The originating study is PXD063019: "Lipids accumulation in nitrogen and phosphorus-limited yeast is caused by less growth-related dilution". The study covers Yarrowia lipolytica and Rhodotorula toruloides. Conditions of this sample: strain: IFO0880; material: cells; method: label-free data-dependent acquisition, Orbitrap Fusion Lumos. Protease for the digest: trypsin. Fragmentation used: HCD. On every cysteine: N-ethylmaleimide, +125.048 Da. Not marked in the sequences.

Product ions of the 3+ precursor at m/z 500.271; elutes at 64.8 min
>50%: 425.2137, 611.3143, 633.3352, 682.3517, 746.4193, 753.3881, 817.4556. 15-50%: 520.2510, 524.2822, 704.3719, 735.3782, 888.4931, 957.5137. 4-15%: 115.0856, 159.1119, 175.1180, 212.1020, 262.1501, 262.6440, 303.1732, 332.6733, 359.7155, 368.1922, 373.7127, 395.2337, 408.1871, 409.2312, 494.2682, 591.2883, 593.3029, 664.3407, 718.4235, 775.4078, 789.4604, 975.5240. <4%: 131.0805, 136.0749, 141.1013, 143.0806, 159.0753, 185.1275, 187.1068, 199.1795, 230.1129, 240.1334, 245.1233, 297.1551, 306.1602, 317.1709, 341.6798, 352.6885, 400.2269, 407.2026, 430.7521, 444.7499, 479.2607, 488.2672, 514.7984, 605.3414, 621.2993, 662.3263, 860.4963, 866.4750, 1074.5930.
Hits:
1) TRFDLLAASVYSR (prob. 0.99)
PTMs: none
Molecular formula: C67H107N19O20
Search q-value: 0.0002
Order taken from the database: T1-D4
Matched peaks:
  115.0856 AA-CO internal
  131.0805 AS-CO internal
  136.0749 Y immonium
  143.0806 AA internal
  159.0753 AS internal
  159.1119 SV-CO internal
  175.1180 y1+
  185.1275 LA internal
  187.1068 SV internal
  212.1020 AAS-H2O internal
  230.1129 AAS internal
  245.1233 y2-NH3+
  262.1501 y2+
  262.6440 y4++
  297.1551 y5-H2O++
  306.1602 y5++
  317.1709 b5++
  332.6733 y6-H2O++
  341.6798 y6++
  368.1922 y7-H2O++
  373.7127 b6++
  400.2269 b7-H2O++
  407.2026 y3-H2O+
  408.1871 y3-NH3+
  409.2312 b7++
  425.2137 y3+
  444.7499 b8++
  479.2607 b9-H2O++
  488.2672 b9++
  494.2682 precursor-H2O+++
  520.2510 b4+
  524.2822 y4+
  593.3029 y5-H2O+
  605.3414 a5+
  611.3143 y5+
  633.3352 b5+
  664.3407 y6-H2O+
  682.3517 y6+
  718.4235 a6+
  735.3782 y7-H2O+
  746.4193 b6+
  753.3881 y7+
  789.4604 a7+
  817.4556 b7+
  860.4963 a8+
  866.4750 y8+
  888.4931 b8+
  957.5137 b9-H2O+
  975.5240 b9+
  1074.5930 b10+